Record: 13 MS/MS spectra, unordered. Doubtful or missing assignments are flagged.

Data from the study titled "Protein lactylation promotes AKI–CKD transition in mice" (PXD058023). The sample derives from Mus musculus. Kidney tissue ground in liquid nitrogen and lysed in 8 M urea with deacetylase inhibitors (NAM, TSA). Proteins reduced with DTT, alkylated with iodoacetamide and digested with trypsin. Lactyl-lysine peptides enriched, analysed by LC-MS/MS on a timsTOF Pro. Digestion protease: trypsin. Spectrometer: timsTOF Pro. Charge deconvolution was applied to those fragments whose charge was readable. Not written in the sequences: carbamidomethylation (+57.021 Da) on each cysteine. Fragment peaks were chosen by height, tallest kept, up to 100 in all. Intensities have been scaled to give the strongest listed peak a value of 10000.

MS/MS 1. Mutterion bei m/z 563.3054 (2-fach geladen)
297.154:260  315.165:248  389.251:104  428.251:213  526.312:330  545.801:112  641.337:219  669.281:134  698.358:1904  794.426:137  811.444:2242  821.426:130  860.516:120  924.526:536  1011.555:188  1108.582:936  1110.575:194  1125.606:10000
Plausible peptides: {"NSIIGDHK(hib)R": "highly likely"}
Error: +2.2 ppm | Protein match: Meprin A subunit beta (Mep1b, Q61847) | Location: 63-71 | Measured neutral mass: 1124.596 Da
Fragment matches: 297.154 b3-H2O; 315.165 b3; 389.251 y2; 428.251 b4; 526.312 y3; 641.337 y4; 698.358 y5; 811.444 y6; 924.526 y7; 1011.555 y8; 1125.606 precursor

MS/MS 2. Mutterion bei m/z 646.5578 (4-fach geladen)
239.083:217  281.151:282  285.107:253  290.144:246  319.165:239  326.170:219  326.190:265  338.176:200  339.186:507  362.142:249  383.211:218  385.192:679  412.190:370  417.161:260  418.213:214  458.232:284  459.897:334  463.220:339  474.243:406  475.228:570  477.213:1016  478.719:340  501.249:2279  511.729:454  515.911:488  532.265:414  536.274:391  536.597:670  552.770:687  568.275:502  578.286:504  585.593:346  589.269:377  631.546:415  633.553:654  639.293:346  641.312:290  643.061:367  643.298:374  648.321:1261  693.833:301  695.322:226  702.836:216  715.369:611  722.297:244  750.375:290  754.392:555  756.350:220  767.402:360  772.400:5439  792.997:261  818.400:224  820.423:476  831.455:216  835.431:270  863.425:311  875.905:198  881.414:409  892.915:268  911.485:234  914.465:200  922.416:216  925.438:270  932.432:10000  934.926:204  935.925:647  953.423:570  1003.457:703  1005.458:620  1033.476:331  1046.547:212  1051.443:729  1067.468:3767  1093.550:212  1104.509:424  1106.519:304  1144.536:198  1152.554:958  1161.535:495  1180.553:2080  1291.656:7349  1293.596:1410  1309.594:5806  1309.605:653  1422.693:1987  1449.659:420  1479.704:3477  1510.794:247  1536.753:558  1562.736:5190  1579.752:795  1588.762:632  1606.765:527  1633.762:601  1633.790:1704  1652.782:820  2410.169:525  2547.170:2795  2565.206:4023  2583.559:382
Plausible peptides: {"TGVHHYSGNNIELGTACGK(hib)YYR": "highly likely"}
Error: +1.9 ppm | Protein match: Large ribosomal subunit protein eL30 (Rpl30, P62889) | Location: 69-90 | Measured neutral mass: 2582.202 Da
Fragment matches: 338.176 y2; 477.213 b9++; 501.249 y3; 532.265 b5; 552.770 y8++; 693.833 y11-NH3++; 695.322 b6; 702.836 b13-H2O++; 715.369 y4; 750.375 y12-NH3++; 772.400 y5; 892.915 y15-NH3++; 932.432 y6; 934.926 b18++; 935.925 y16-H2O++; 953.423 b9; 1003.457 y7; 1033.476 b19-NH3++; 1067.468 b10; 1104.509 y8; 1152.554 a11; 1161.535 y9; 1180.553 b11; 1309.594 b12; 1422.693 b13; 1479.704 b14; 1562.736 b15-H2O; 1633.762 b16-H2O

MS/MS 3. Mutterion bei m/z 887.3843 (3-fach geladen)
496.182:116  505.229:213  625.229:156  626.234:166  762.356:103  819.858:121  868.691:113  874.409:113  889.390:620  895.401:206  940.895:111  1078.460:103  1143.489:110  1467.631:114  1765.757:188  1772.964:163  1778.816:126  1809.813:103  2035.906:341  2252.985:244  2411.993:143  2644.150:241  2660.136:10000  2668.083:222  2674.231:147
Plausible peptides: {"TFCSEPEKVDK(hib)DNEDFQESNR": "less likely"}
Measured neutral mass: 2659.131 Da
Fragment matches: 496.182 b4; 505.229 y4; 625.229 b5; 762.356 y6-H2O; 895.401 y7; 940.895 b15++; 1078.460 b17++; 1467.631 y11; 1765.757 b14; 1809.813 y14; 2035.906 y16; 2411.993 y19; 2660.136 precursor

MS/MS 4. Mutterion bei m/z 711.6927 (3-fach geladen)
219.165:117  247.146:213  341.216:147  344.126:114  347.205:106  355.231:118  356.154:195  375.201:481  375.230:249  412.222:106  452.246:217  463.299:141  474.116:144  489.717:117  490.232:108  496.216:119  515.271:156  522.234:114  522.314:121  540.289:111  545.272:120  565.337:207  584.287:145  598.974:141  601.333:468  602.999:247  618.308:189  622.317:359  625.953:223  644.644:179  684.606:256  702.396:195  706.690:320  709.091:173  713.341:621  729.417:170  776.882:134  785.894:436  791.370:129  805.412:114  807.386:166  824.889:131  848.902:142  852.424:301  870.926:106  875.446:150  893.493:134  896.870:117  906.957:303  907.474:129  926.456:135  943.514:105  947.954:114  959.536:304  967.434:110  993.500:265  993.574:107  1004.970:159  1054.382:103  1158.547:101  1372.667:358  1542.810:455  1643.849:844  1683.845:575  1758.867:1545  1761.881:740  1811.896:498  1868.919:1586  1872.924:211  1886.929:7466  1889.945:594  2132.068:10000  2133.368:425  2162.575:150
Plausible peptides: {"FVQDTSK(hib)YWYKPEISR": "highly likely"}
Error: -0.7 ppm | Protein match: Tensin-1 (Tns1, E9Q0S6) | Location: 1608-1623 | Measured neutral mass: 2132.056 Da
Fragment matches: 247.146 b2; 347.205 a3; 375.201 b3; 375.230 y3; 490.232 b4; 601.333 y5; 729.417 y6; 870.926 b13-H2O++; 875.446 y7-NH3; 993.500 y15++; 1542.810 y11; 1643.849 y12; 1758.867 b13; 1868.919 y14-H2O; 1886.929 y14

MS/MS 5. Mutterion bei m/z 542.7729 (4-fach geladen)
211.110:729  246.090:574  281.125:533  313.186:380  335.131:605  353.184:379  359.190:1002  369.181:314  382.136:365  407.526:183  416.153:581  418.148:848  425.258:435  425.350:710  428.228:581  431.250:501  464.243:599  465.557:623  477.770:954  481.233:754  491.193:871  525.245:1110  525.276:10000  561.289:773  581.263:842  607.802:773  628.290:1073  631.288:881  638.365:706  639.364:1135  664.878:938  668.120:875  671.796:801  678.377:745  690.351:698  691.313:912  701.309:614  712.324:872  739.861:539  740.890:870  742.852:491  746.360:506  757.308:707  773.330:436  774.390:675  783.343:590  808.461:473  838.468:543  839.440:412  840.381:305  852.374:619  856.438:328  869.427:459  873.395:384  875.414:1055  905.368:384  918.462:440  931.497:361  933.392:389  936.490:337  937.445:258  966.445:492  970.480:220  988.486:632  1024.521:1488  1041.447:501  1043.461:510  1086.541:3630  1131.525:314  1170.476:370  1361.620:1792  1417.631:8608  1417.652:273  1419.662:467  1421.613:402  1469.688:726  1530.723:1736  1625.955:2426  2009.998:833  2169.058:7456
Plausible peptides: {"TGK(lac)ESAKPCEAEGILPSHGK": "about even"}
Measured neutral mass: 2167.062 Da
Fragment matches: 359.190 b3; 428.228 y4; 465.557 y13+++; 525.276 y5; 628.290 b6-H2O; 638.365 y6; 671.796 b12-H2O++; 774.390 b7; 808.461 y8; 1417.631 b13; 1530.723 b14; 2009.998 y18

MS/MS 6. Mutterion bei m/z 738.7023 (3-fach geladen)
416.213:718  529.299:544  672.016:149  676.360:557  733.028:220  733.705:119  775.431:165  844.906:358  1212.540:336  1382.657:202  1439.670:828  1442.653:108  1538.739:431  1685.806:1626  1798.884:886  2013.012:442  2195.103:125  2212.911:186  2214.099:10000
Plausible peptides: {"SNK(hib)IFVGGIPHNCGETELR": "about even"}
Measured neutral mass: 2213.085 Da
Fragment matches: 416.213 b3; 529.299 b4; 676.360 b5; 733.028 precursor-NH3+++; 775.431 b6; 1212.540 y10; 1382.657 y12; 1439.670 y13; 1538.739 y14; 1685.806 y15; 1798.884 y16; 2013.012 y17; 2214.099 precursor

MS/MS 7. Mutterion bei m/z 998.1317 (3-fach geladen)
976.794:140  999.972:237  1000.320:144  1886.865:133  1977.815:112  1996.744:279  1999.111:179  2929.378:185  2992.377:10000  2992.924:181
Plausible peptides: {"FQQLVHQMTELCWEKCM(ox)DK(hib)PGPK": "less likely", "FQQLVHQMTELCWEK(hib)CM(ox)DKPGPK": "less likely", "FQQLVHQM(ox)TELCWEK(hib)CMDKPGPK": "less likely"}
Measured neutral mass: 2991.373 Da
Fragment matches, assuming the first: 976.794 precursor-CH4SO+++; 2992.377 precursor

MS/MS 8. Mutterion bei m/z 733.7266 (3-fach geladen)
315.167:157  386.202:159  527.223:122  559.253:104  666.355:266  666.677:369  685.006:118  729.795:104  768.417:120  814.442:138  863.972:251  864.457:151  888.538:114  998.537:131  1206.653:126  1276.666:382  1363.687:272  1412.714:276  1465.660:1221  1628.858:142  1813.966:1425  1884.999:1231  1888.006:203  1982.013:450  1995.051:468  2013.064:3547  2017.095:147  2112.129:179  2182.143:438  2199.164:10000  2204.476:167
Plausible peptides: {"SVQASVK(hib)HPYEVAIKEEAK": "about even"}
Measured neutral mass: 2198.158 Da
Fragment matches: 315.167 b3; 386.202 b4; 527.223 int(HPYE); 768.417 b7-H2O; 814.442 y13++; 863.972 y14++; 1276.666 y11; 1813.966 y15; 1884.999 y16; 1982.013 b17; 1995.051 y17-H2O; 2013.064 y17; 2112.129 y18; 2199.164 precursor

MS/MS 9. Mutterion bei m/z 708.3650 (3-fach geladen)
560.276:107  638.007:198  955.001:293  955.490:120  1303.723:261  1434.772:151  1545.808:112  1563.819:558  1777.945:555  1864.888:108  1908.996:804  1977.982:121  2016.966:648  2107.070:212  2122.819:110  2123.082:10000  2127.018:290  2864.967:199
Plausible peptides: {"DVMK(hib)EMGGHHIVALCVLK": "about even"}
Measured neutral mass: 2122.073 Da
Fragment matches: 560.276 b4; 955.001 y16++; 1303.723 y12; 1434.772 y13; 1545.808 y14-H2O; 1563.819 y14; 1777.945 y15; 1908.996 y16; 2123.082 precursor

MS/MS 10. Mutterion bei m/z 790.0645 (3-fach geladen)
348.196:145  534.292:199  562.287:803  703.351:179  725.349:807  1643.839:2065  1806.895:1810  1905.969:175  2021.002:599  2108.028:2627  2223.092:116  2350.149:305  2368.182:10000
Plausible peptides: {"FLSDVYPDGFK(hib)GHTLTLSER": "less likely"}
Measured neutral mass: 2367.172 Da
Fragment matches: 534.292 a5; 562.287 b5; 703.351 y18+++; 725.349 b6; 1643.839 y14; 1806.895 y15; 1905.969 y16; 2021.002 y17; 2108.028 y18; 2368.182 precursor

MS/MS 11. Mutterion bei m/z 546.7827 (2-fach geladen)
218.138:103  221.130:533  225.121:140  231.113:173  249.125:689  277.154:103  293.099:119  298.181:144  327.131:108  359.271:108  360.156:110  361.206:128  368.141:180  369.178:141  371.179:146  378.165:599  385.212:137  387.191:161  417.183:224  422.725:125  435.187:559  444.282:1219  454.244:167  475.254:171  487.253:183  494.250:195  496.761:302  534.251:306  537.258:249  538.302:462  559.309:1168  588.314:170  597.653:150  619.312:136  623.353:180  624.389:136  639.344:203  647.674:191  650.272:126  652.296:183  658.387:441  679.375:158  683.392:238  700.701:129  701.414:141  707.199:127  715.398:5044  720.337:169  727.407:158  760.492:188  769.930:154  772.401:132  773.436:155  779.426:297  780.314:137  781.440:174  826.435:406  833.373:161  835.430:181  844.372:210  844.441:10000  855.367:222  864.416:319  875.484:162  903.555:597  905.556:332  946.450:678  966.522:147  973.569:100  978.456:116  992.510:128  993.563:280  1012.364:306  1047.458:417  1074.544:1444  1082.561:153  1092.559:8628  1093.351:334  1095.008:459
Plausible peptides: {"TFEGVDPK(lac)K": "more likely than not"}
Measured neutral mass: 1091.551 Da
Fragment matches: 221.130 a2; 231.113 b2-H2O; 249.125 b2; 360.156 b3-H2O; 369.178 int(GVDP); 378.165 b3; 422.725 y7++; 435.187 b4; 444.282 y3; 487.253 y8-H2O++; 534.251 b5; 559.309 y4; 715.398 y6; 826.435 y7-H2O; 844.441 y7; 946.450 b8; 1092.559 precursor

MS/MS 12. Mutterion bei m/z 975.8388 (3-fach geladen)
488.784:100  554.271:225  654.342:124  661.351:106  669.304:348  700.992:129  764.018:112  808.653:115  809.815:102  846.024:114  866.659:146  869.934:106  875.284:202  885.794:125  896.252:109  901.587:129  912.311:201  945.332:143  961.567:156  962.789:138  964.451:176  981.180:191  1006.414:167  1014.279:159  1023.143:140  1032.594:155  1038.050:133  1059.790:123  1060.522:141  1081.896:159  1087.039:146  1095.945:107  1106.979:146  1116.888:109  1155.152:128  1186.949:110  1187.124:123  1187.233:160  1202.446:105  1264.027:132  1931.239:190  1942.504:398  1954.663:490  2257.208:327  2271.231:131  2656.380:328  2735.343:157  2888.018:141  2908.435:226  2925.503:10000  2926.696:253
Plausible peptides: unidentified
Measured neutral mass: 2924.495 Da

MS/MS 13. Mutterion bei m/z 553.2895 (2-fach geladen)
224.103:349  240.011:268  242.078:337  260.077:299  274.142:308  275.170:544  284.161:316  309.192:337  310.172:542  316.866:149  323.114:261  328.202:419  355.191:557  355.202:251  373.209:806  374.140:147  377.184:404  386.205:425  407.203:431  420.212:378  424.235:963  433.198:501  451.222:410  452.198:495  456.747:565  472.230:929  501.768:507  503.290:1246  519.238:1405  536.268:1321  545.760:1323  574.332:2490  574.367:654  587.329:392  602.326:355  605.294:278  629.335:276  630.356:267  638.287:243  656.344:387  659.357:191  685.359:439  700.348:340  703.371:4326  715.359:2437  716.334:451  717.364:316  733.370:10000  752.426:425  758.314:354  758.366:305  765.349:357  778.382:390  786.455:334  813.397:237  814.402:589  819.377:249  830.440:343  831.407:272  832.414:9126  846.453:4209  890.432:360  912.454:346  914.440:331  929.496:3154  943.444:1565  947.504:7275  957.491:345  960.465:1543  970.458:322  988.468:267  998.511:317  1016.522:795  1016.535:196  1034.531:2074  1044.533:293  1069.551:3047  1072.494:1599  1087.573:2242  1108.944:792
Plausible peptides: {"ASTLK(hib)DEQK": "highly likely"}
Error: -1.6 ppm | Protein match: Trafficking protein particle complex subunit 11 (Trappc11, B2RXC1) | Location: 523-531 | Measured neutral mass: 1104.564 Da
Fragment matches: 275.170 y2; 373.209 b4; 386.205 y3-H2O; 407.203 b7-H2O++; 519.238 y4; 715.359 y5-H2O; 733.370 y5; 813.397 b7-H2O; 831.407 b7; 846.453 y6; 929.496 y7-H2O; 947.504 y7; 1016.522 y8-H2O; 1034.531 y8